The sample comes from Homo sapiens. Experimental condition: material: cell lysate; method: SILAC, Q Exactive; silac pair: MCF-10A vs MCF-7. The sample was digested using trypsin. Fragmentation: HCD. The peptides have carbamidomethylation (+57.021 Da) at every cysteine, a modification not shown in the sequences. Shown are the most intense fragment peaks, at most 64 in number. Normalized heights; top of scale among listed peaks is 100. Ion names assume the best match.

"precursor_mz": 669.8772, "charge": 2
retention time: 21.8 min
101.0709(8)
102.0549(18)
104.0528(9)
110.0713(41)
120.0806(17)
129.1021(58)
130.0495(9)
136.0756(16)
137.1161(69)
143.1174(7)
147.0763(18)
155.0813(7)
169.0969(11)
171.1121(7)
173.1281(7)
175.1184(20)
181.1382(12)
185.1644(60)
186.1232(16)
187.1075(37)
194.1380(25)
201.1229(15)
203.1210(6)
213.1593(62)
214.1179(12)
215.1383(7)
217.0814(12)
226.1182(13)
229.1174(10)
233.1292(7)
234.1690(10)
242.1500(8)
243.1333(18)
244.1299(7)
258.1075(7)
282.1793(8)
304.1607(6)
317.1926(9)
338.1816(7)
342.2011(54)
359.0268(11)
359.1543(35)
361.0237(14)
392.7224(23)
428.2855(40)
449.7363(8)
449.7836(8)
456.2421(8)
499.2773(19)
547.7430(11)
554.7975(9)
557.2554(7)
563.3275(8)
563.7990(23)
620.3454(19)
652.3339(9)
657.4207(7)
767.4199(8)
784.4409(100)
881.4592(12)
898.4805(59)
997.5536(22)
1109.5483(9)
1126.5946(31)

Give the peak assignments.
- 175.1184: y1
- 317.1926: y3
- 784.4409: y7
- 392.7224: y7(2+)
- 898.4805: y8
- 997.5536: y9
- 499.2773: y9(2+)
- 1126.5946: y10
- 563.7990: y10(2+)
- 620.3454: y11(2+)
- 213.1593: b2
- 342.2011: b3
- 767.4199: y7-NH3
- 881.4592: y8-NH3
- 554.7975: y10-H2O(2+)
- 185.1644: a2
- 186.1232: int VN-CO
- 201.1229: int EV-CO
- 214.1179: int VN
- 215.1383: int LE-CO
- 226.1182: int PQ
- 229.1174: int EV
- 243.1333: int LE
- 456.2421: int LEVN
- 101.0709: imm(Q)
- 102.0549: imm(E)

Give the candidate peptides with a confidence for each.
{"VLEVNPQNKAAR": "confident, 99%"}

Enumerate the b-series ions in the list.
b2 and b3.